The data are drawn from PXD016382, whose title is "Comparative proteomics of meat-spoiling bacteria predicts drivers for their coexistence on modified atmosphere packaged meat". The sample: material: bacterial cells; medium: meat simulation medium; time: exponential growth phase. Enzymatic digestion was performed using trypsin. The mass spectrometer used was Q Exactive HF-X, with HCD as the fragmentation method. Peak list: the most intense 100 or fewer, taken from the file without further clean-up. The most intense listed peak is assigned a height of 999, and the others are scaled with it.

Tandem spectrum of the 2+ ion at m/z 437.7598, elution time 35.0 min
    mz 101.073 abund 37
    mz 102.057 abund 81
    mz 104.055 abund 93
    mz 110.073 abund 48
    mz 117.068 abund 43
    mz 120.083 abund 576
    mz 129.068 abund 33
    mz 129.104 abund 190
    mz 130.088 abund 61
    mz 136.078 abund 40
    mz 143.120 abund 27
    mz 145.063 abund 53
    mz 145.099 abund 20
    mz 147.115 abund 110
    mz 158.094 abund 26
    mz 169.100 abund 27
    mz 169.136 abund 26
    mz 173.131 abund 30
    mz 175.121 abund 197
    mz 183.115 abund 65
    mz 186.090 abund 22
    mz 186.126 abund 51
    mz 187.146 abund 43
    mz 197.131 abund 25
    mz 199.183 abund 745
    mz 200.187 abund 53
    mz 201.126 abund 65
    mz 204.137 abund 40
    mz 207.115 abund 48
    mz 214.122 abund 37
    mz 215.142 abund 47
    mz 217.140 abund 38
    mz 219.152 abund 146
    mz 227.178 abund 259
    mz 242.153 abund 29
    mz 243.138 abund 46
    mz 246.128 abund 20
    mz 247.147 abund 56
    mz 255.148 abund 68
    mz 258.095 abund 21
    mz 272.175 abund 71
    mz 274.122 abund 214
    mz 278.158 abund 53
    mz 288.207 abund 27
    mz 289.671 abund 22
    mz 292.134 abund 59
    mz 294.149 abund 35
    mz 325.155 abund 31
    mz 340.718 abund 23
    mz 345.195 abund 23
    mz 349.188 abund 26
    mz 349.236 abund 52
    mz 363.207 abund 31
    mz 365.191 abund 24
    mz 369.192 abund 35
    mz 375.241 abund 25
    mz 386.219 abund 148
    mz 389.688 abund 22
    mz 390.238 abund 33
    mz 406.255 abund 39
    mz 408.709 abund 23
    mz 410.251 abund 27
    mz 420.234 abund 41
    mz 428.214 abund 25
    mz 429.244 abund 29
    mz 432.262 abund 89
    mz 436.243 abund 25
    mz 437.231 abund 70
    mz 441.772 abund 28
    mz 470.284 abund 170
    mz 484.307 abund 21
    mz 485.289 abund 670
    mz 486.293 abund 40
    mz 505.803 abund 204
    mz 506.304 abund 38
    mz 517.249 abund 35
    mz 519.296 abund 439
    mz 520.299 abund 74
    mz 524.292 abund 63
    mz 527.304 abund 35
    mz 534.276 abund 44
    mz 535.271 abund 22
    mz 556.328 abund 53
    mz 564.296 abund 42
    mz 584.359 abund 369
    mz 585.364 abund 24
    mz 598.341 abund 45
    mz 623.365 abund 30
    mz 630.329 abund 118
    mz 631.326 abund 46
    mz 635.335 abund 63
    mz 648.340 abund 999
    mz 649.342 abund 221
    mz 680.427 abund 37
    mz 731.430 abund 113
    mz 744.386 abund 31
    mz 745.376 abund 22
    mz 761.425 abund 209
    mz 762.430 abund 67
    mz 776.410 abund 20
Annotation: 175.121 y1 +R | 288.207 y2 +L | 375.241 y3 +S | 432.262 y4 +G | 519.296 y5 +S | 648.340 y6 +E | 761.425 y7 +L | 227.178 b2 +LL | 158.094 y1-NH3 | 630.329 y6-H2O | 199.183 a2 | 429.244 parent-NH3 2+ | 102.057 Imm-E | 200.187 a2 isotope | 520.299 y5 isotope | 649.342 y6 isotope | 762.430 y7 isotope
Putative peptide: LLESGSLR
ID confidence: near certain
Elemental formula: C37H67N11O13
Calculated mass: 873.4920 Da
Matched intensity: 39%
Bond coverage: 7 of 7
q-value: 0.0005
Neutral mass: 873.505 Da
Order taken from the database: none